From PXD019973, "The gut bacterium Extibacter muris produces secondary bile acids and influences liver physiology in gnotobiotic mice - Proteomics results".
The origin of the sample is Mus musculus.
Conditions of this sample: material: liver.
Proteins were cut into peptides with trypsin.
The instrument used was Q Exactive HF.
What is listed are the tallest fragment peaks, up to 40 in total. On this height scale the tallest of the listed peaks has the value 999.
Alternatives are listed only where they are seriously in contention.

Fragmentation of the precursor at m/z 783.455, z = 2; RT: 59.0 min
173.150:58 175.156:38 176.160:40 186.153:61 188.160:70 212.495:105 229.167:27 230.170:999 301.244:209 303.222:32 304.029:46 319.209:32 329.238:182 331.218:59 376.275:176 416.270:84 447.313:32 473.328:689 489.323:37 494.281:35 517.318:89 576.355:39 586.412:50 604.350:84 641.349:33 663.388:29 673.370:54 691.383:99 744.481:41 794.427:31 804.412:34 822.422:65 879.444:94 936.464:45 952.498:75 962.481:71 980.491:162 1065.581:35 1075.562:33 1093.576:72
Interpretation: [+229.1629]-VSTSSMGTLPK[+229.1629]
Estimated confidence: 0.99
Mods: a TMT 6/10/11-plex tag on the N-terminus and a TMT 6/10/11-plex tag on K11
Calculated monoisotopic mass: 1564.8900 Da
Bond coverage: 10 of 10
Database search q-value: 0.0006
Observed mass: 1564.895 Da
Residues whose order the peaks leave open: none
Explained peaks: 230.170 = tag ion, 301.244 = a1, 329.238 = b1, 376.275 = y1, 416.270 = b2, 473.328 = y2, 489.323 = a3, 517.318 = b3, 576.355 = a4, 586.412 = y3, 604.350 = b4, 663.388 = a5, 673.370 = b5-H2O, 691.383 = b5, 744.481 = y5, 794.427 = a6, 804.412 = b6-H2O, 822.422 = b6, 879.444 = b7, 952.498 = a8, 962.481 = b8-H2O, 980.491 = b8, 1065.581 = a9, 1075.562 = b9-H2O, 1093.576 = b9